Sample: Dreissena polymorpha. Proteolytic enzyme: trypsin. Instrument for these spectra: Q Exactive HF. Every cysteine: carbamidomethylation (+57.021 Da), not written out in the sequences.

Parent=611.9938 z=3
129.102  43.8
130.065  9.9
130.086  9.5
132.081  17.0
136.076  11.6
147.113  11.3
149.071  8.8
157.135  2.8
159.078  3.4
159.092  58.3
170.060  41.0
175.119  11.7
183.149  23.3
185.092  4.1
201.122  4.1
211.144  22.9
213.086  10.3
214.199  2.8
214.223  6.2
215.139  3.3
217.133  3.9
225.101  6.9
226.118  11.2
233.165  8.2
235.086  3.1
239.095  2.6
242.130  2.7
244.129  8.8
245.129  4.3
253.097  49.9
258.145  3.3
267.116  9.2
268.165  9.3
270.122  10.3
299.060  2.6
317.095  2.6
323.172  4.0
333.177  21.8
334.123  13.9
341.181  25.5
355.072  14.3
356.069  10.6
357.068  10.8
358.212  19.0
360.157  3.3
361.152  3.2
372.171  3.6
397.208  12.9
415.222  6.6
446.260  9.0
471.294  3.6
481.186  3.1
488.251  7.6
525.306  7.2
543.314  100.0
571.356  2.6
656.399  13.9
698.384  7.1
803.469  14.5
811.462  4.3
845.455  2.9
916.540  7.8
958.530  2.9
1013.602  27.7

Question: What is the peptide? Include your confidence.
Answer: WM(ox)FPDKPLFIPLGEK
Estimated probability: 0.99

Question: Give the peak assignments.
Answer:
129.102	y1-18
130.086	y1-17
147.113	y1
159.092	Imm-W
258.145	y2-18
268.165	int(PLG)
270.122	b2-64
333.177	y3
334.123	b2
341.181	int(PDK)
358.212	int(PLF)
360.157	int(FPD)
397.208	int(PLGE)
446.260	y4
471.294	int(PLFI)
481.186	b3
488.251	int(FPDK)
525.306	y5-18
543.314	y5
571.356	y10^2+
656.399	y6
698.384	int(PDKPLF)
803.469	y7
916.540	y8
1013.602	y9